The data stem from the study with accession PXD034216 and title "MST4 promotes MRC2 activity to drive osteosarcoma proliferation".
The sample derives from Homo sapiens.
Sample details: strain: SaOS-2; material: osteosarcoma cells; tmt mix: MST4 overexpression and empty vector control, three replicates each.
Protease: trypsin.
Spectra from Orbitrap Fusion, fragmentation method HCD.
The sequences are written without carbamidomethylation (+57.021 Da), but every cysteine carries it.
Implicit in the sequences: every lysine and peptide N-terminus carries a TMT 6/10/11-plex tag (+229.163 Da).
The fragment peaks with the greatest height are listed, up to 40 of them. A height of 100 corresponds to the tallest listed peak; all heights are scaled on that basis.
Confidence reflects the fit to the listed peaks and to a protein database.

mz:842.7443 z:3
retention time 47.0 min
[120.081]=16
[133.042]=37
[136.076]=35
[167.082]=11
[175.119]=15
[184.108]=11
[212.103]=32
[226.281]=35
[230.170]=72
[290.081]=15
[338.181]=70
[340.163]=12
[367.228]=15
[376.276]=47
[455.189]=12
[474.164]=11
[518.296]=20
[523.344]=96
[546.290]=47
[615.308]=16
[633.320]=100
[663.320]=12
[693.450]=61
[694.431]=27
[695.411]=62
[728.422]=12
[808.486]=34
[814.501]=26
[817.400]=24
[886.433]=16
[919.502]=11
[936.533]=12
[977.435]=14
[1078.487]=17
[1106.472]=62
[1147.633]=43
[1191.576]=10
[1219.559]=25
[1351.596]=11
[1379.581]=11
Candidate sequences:
- CGVSPSCELCPNQDGIFK (99%)
Molecular formula: C101[13C]8H174N26[15N]2O34S3; Theoretical neutral mass: 2525.2118 Da; Explained intensity: 72%; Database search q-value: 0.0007; Source protein: PHD finger protein 14 (PHF14, O94880); Measured neutral mass: 2525.211 Da; Stretches of unproven order: C1-V3, P5-S6, P11-N12, G15-I16
What each peak is:
immonium F 120.081
immonium C(cam) 133.042
internal PN-28 184.108
internal PN 212.103
intact tag 230.170
internal CE 290.081
internal PNQ 340.163
y1 376.276
internal PNQD 455.189
internal PSCE 474.164
a3 518.296
y2 523.344
b3 546.290
b4-18 615.308
b4 633.320
y4 693.450
y5 808.486
b6 817.400
y6-17 919.502
y6 936.533
b7 977.435
a8 1078.487
b8 1106.472
y8 1147.633
b9 1219.559
a10 1351.596
b10 1379.581